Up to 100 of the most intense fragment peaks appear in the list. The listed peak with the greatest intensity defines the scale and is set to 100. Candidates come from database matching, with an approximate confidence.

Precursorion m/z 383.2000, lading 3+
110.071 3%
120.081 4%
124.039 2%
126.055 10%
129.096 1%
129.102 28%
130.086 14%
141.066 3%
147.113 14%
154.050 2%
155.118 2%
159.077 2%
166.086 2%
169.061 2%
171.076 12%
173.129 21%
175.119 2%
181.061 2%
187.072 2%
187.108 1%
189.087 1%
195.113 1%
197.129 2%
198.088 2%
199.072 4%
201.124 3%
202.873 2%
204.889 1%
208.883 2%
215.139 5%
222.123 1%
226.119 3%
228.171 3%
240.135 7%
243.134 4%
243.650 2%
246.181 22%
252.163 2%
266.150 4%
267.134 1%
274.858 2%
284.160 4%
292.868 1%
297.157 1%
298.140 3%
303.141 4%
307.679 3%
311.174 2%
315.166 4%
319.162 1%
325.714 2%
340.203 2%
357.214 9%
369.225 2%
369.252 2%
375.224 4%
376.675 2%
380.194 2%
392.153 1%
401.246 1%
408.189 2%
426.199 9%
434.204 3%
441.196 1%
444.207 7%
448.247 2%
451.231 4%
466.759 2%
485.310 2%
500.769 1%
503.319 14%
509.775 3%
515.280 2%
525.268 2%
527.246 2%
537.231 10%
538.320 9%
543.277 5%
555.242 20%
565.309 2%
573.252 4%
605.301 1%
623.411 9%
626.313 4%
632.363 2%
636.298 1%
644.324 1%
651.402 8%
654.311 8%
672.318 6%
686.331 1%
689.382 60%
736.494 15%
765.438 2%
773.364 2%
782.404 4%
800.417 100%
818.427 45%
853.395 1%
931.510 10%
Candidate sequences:
1. ESIEGEKEVK, 99%
Modifications: none; Formula: C48H82N12O20; Monoisotopic mass: 1146.5768 Da; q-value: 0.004; Protein match: Chromodomain-helicase-DNA-binding protein 4 (CHD4, Q14839); Position in protein: 1575-1584; Organism: Homo sapiens; Observed mass: 1146.578 Da; Order not fixed by the main ion series: none
Ion assignments:
| m/z | ion |
|---|---|
| 147.11 | y1 +K |
| 246.18 | y2 +V |
| 375.22 | y3 +E |
| 503.32 | y4 +K |
| 252.16 | y4++ |
| 632.36 | y5 +E |
| 689.38 | y6 +G |
| 818.43 | y7 +E |
| 931.51 | y8 +I |
| 311.17 | y8+++ |
| 509.78 | y9++ +S |
| 773.36 | b7 |
| 129.10 | y1-H2O |
| 130.09 | y1-NH3 |
| 228.17 | y2-H2O |
| 357.21 | y3-H2O |
| 485.31 | y4-H2O |
| 243.65 | y4-NH3++ |
| 307.68 | y5-H2O++ |
| 800.42 | y7-H2O |
| 500.77 | y9-H2O++ |
| 199.07 | b2-H2O |
| 441.20 | b4-H2O |
| 189.09 | a2 |
| 159.08 | int. EG-CO |
| 169.06 | int. EG-H2O |
| 173.13 | int. SI-CO |
| 187.07 | int. EG |
| 201.12 | int. SI |
| 215.14 | int. IE-CO |
| 243.13 | int. IE |
| 297.16 | int. GEK-H2O |
| 315.17 | int. GEK |
| 444.21 | int. EGEK |

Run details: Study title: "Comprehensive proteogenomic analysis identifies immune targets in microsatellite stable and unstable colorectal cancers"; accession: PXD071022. Sample organism: Homo sapiens. Recorded for this sample: material: primary tumor tissue (colon); clinical group: colorectal adenocarcinoma; extract: HLA class I peptides (W6/32 immunoprecipitation). No digest: the peptides were measured without adding a protease. These spectra were measured on Orbitrap Ascend.